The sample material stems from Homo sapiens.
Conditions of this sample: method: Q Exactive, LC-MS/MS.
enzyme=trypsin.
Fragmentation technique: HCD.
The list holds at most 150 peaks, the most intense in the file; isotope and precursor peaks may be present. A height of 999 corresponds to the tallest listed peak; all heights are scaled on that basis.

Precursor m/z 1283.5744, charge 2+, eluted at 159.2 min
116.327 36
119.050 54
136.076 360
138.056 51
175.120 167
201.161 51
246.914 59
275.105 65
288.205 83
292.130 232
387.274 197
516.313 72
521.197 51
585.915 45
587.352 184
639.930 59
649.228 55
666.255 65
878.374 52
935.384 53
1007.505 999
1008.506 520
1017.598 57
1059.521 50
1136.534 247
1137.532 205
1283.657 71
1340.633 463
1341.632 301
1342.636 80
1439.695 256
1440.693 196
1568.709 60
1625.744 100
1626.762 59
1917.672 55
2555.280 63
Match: YQYGGN[+0.9840]QEGEVGFEPC[+57.0215]YAEVLR - toss-up; or YQYGGNQ[+0.9840]EGEVGFEPC[+57.0215]YAEVLR - toss-up
Too few site-determining ions to place the modification firmly.
Source protein: Nucleoside diphosphate phosphatase ENTPD5 (ENTPD5, O75356); Residues: 288-309; Organism: Homo sapiens; Observed mass: 2565.134 Da
Peak assignments (top candidate):
| m/z | ion |
|---|---|
| 175.12 | y1 |
| 288.21 | y2 |
| 387.27 | y3 |
| 516.31 | y4 |
| 587.35 | y5 |
| 1007.51 | y8 |
| 1136.53 | y9 |
| 1340.63 | y11 |
| 1439.70 | y12 |
| 1625.74 | y14 |
| 292.13 | b2 |
| 275.11 | b2-NH3 |
| 666.26 | b6-H2O |
| 136.08 | immonium Y |
| 1008.51 | y8 13C |
| 1137.53 | y9 13C |
| 1341.63 | y11 13C |
| 1342.64 | y11 13C2 |
| 1440.69 | y12 13C |